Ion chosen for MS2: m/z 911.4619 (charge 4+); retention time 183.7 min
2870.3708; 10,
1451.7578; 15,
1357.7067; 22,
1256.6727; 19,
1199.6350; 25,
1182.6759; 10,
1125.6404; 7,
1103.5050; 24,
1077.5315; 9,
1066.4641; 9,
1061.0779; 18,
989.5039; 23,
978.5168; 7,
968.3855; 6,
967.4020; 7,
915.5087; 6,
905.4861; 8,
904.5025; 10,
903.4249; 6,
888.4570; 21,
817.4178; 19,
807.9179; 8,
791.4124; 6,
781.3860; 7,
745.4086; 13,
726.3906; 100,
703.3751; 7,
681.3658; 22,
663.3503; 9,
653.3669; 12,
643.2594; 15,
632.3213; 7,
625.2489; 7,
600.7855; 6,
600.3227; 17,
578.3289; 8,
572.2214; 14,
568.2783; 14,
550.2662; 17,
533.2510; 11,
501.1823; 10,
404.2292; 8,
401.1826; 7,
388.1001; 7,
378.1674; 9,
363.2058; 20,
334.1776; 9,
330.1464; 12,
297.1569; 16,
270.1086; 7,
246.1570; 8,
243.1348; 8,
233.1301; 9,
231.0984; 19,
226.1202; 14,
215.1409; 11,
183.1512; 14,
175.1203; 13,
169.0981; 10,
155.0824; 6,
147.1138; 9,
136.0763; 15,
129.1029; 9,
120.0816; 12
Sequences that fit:
  TSAGSYSSPPPAPYSAPQAPALSVTGPITANSEQIAR isolated at M+1: highly likely
  TSAGSYSSPPPAPYSAPQ[Deamidated]APALSVTGPITANSEQIAR: less likely
The 1 Da shift has two readings: isotope or deamidation.
Modified residues: none
Monoisotopic mass: 3640.8009 Da
Explained intensity: 33%
Source protein: TOM1-like protein 2 (TOM1L2, Q6ZVM7)
Species: Homo sapiens
Labelled peaks, taking the likeliest candidate:
2870.3708; 10 (unassigned),
1451.7578; 15 (unassigned),
1357.7067; 22 (y13),
1256.6727; 19 (y12),
1199.6350; 25 (y11),
1182.6759; 10 (unassigned),
1125.6404; 7 (unassigned),
1103.5050; 24 (b12),
1077.5315; 9 (unassigned),
1066.4641; 9 (unassigned),
1061.0779; 18 (y21++),
989.5039; 23 (y9),
978.5168; 7 (unassigned),
968.3855; 6 (unassigned),
967.4020; 7 (unassigned),
915.5087; 6 (unassigned),
905.4861; 8 (unassigned),
904.5025; 10 (unassigned),
903.4249; 6 (unassigned),
888.4570; 21 (y8),
817.4178; 19 (y7),
807.9179; 8 (unassigned),
791.4124; 6 (unassigned),
781.3860; 7 (unassigned),
745.4086; 13 (unassigned),
726.3906; 100 (unassigned),
703.3751; 7 (y6),
681.3658; 22 (unassigned),
663.3503; 9 (unassigned),
653.3669; 12 (unassigned),
643.2594; 15 (unassigned),
632.3213; 7 (unassigned),
625.2489; 7 (unassigned),
600.7855; 6 (unassigned),
600.3227; 17 (y11++),
578.3289; 8 (internal PQAPAL),
572.2214; 14 (unassigned),
568.2783; 14 (unassigned),
550.2662; 17 (unassigned),
533.2510; 11 (unassigned),
501.1823; 10 (unassigned),
404.2292; 8 (unassigned),
401.1826; 7 (unassigned),
388.1001; 7 (unassigned),
378.1674; 9 (unassigned),
363.2058; 20 (internal PPPA),
334.1776; 9 (unassigned),
330.1464; 12 (unassigned),
297.1569; 16 (internal APQ),
270.1086; 7 (unassigned),
246.1570; 8 (y2),
243.1348; 8 (unassigned),
233.1301; 9 (unassigned),
231.0984; 19 (unassigned),
226.1202; 14 (unassigned),
215.1409; 11 (unassigned),
183.1512; 14 (unassigned),
175.1203; 13 (y1),
169.0981; 10 (unassigned),
155.0824; 6 (unassigned),
147.1138; 9 (unassigned),
136.0763; 15 (imm Y),
129.1029; 9 (unassigned),
120.0816; 12 (unassigned)

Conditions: Derived from Homo sapiens. Protein digestion was performed with trypsin. Method used for fragmentation: HCD.